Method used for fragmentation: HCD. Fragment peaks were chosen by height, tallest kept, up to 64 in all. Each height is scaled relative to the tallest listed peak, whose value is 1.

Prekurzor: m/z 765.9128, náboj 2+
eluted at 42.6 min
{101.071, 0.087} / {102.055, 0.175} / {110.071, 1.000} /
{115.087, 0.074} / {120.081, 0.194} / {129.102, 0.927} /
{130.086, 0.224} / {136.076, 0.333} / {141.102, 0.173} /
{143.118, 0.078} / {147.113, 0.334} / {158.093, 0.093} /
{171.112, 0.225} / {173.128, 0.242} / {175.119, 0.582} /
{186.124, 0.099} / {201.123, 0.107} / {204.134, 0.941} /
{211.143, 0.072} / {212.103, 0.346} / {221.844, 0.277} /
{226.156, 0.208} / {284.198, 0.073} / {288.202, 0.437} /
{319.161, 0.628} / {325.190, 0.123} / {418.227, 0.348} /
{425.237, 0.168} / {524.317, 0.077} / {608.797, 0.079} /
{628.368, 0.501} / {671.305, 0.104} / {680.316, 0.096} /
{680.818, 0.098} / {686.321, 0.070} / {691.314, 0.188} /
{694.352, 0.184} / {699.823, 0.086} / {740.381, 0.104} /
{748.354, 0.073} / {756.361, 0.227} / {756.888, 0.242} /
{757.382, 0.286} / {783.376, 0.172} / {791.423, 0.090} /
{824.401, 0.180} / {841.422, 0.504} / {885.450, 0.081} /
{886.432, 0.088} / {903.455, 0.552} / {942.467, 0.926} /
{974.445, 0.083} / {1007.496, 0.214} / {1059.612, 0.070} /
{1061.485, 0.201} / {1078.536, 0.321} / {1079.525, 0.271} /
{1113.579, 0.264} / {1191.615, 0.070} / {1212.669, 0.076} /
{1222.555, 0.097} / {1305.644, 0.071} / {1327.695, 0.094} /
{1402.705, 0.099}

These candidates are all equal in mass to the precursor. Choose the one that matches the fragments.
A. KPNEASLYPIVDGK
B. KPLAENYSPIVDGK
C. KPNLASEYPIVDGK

C, which is KPNLASEYPIVDGK. How many b and y ions does each candidate match? 15 for A, 12 for B and 18 for C.

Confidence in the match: confident
Identified fragments: 147.113 y1, 204.134 y2, 319.161 y3, 418.227 y4, 628.368 y6, 791.423 y7, 1007.496 y9, 1078.536 y10, 1191.615 y11, 1305.644 y12, 1402.705 y13, 226.156 b2, 524.317 b5, 740.381 b7, 903.455 b8, 1113.579 b10, 1212.669 b11, 1327.695 b12, 129.102 y1-18, 130.086 y1-17, 186.124 y2-18, 885.450 b8-18, 886.432 b8-17, 425.237 internal-PIVD, 102.055 E immonium, 136.076 Y immonium